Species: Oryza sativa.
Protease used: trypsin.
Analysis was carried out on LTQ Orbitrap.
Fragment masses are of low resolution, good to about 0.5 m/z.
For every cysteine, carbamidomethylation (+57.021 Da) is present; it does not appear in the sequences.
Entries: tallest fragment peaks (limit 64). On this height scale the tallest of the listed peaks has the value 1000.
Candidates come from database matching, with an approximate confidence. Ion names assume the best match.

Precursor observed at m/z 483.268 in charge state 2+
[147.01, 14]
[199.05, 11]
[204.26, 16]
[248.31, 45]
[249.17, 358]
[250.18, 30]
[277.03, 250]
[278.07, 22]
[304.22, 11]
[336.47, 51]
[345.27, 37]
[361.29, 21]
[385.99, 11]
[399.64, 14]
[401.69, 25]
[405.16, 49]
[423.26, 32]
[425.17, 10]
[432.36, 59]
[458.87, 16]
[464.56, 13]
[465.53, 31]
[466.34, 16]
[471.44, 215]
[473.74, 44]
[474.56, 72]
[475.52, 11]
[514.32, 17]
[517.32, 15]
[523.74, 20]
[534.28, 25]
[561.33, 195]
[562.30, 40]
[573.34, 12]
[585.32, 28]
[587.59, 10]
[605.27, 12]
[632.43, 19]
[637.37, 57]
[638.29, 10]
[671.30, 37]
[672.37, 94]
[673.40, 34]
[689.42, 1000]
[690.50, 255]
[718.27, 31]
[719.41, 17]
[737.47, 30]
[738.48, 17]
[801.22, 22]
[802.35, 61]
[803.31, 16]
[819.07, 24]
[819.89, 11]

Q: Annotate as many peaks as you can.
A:
248.31: y2 +TK
361.29: y3 +L
432.36: y4 +A
561.33: y5 +E
689.42: y6 +Q
345.27: y6²⁺
401.69: y7²⁺ +L
277.03: b2 +YL
405.16: b3 +Q
534.28: b4 +E
718.27: b6 +AL
671.30: y6-H2O
672.37: y6-NH3
249.17: a2
562.30: y5 iso1
673.40: y6-NH3 iso1
690.50: y6 iso1
719.41: b6 iso1

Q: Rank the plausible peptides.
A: YLQEALTK, firm, 99%